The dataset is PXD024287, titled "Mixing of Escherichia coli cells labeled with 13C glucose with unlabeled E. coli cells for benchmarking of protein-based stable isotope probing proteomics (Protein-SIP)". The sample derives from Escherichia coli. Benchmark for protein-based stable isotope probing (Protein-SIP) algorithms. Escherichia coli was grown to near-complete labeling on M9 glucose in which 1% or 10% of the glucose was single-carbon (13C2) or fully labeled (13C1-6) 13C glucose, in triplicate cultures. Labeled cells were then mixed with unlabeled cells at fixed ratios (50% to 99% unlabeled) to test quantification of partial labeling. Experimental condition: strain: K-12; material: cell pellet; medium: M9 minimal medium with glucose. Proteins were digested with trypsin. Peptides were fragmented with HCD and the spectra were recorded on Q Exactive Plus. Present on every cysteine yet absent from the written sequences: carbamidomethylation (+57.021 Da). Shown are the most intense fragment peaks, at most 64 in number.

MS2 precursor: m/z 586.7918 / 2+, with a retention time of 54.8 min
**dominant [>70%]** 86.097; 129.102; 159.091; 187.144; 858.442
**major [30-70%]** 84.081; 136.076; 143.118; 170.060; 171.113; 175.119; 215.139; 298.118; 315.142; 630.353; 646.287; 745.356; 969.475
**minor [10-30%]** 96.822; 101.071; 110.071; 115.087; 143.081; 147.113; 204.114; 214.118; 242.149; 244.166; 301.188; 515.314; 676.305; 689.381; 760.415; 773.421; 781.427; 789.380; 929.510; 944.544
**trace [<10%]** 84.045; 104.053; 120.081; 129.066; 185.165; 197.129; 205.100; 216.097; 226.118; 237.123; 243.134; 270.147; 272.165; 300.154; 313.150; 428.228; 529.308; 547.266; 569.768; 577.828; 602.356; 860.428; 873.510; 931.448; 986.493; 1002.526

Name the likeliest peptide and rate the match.
WQIVNQNDR (confident, 99%)

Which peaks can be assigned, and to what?
m/z 84.045: Q-NH3 immonium
m/z 86.097: L/I immonium
m/z 101.071: Q immonium
m/z 159.091: W immonium
m/z 175.119: y1
m/z 298.118: b2-NH3
m/z 315.142: b2
m/z 428.228: b3
m/z 646.287: y5
m/z 745.356: y6
m/z 858.442: y7
m/z 969.475: y8-NH3
m/z 986.493: y8

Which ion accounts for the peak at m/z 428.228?
The peak at m/z 428.228 comes from b3, that is, the first 3 residues (WQI), charge 1+.